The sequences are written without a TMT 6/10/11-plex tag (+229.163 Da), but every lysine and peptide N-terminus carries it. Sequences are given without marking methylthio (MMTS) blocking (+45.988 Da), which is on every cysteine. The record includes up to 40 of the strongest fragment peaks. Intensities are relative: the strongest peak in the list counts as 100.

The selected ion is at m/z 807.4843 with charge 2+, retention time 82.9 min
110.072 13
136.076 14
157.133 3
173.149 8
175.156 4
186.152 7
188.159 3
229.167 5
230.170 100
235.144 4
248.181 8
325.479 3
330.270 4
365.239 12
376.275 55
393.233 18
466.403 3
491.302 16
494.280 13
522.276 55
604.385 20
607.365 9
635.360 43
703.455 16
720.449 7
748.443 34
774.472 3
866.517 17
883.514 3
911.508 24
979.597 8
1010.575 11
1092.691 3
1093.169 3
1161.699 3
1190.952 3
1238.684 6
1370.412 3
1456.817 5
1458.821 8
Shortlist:
  YELIYVLDK (very strong, 99%)
Modified residues: only the fixed ones; Chemical formula: C72[13C]8H126N12[15N]2O20; Calculated mass: 1612.9482 Da; Cleavages seen: 8 of 8; Measured neutral mass: 1612.954 Da; Order not fixed by the main ion series: none
Peak labels:
mz,ion
376.275,y1
491.302,y2
604.385,y3
703.455,y4
866.517,y5
979.597,y6
1092.691,y7
393.233,b1
522.276,b2
635.360,b3
748.443,b4
911.508,b5
1010.575,b6
1238.684,b8
365.239,a1
494.280,a2
607.365,a3
720.449,a4
883.514,a5
136.076,imm. Y
230.170,intact tag

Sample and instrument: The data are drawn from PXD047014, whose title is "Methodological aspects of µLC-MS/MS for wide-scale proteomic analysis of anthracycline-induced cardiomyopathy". The material is from Oryctolagus cuniculus. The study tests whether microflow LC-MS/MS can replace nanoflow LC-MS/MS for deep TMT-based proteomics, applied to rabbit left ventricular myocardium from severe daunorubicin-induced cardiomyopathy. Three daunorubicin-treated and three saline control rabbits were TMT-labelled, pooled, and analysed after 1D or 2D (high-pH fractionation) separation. Sample details: strain: New Zealand White; material: left ventricular myocardium; tmt channels: daunorubicin-treated and saline control, 3 animals each. Peptides were generated by digestion with trypsin. Tandem mass spectra were obtained on Q Exactive by means of HCD fragmentation.